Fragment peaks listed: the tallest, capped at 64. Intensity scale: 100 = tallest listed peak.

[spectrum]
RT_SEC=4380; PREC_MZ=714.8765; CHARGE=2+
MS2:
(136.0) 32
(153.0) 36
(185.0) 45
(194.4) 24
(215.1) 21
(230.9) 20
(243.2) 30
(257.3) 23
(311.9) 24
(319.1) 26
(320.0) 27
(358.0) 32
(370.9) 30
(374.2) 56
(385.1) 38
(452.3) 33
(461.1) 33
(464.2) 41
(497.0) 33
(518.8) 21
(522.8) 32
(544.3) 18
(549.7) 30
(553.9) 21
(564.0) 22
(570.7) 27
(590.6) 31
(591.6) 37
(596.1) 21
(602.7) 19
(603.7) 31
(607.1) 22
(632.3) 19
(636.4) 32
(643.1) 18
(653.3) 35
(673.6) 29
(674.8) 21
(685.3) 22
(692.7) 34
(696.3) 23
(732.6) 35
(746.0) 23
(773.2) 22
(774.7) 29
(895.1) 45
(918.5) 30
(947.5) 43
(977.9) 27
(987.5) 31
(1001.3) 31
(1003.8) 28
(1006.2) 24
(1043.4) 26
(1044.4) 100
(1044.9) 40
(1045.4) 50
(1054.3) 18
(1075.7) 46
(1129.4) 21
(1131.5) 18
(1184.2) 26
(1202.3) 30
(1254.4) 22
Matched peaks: 374.2 (y(3) +AQR); 461.1 (y(4) +S); 732.6 (y(7) +SAL); 947.5 (y(9) +TN); 1044.4 (y(10) +P); 522.8 (y(10)++); 385.1 (b(4)); 1254.4 (b(13)); 464.2 (b(5)-H2O)
Interpretation: GDVLPTNSALSAQR
Confidence in the match: fairly confident, 90%
Other candidates: none
Modifications: none
Formula: C59H101N19O22
Calculated mass: 1427.7369 Da
Mass error: +1.1 ppm
Explained intensity: 21%
From protein: ADP/GDP-polyphosphate phosphotransferase (ppk2, Q0KCB8)
Location: 24-37
Taxon: Cupriavidus necator
Precursor neutral mass: 1427.738 Da

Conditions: Sample origin: Cupriavidus necator H16. Cupriavidus necator was grown in bioreactors on different H2:CO2 gas ratios (1:1, 3:1, 8:1) to study single cell protein and PHB production. Cell pellets were sampled on days 0, 1 and 7 for label-free proteomics to compare protein expression across gas ratios and time. The sample was digested using trypsin. The instrument used was Orbitrap Fusion Lumos. Low-resolution MS/MS; allow 0.5 m/z on fragment masses.